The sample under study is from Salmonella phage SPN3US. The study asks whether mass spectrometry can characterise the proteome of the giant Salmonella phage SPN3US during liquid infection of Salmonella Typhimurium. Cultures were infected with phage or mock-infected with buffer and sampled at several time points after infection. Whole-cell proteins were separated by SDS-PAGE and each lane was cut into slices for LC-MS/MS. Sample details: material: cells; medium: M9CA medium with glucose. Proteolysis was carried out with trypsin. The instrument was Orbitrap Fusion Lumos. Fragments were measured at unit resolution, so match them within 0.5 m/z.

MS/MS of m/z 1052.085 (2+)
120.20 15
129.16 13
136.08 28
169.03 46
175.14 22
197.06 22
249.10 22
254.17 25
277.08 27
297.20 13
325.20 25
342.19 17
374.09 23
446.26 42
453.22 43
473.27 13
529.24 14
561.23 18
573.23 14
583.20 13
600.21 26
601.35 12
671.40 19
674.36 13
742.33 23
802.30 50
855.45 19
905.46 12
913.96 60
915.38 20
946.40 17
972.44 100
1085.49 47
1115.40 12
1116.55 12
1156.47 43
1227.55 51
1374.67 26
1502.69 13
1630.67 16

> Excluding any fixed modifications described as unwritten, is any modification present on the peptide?
Negative.

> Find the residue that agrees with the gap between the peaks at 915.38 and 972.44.
The gap comes to 57.06. The residue that fits is glycine (G), residue mass 57.02.

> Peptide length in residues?
21 residues.

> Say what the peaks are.
y1 +R 175.14, y4 +SLA 446.26, y5 +D 561.23, y6 +I 674.36, y8 +GA 802.30, y9 +L 915.38, y10 +G 972.44, y11 +L 1085.49, y12 +A 1156.47, y13 +A 1227.55, y14 +F 1374.67, y15 +Q 1502.69, y17 +GA 1630.67, y19^2+ +PV 913.96, b2 +LY 277.08, b3 +P 374.09, b4 +V 473.27, y3-17 342.19, b6-18 583.20, a2 249.10, a6 573.23, Y immonium 136.08

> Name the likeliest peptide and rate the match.
#1 LYPVGAQFAALGLGAIDSLAR (confident, 99%)

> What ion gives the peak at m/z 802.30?
That's y8 at m/z 802.30, in other words the last 8 residues (GAIDSLAR), charge 1+.

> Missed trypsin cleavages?
The peptide contains none.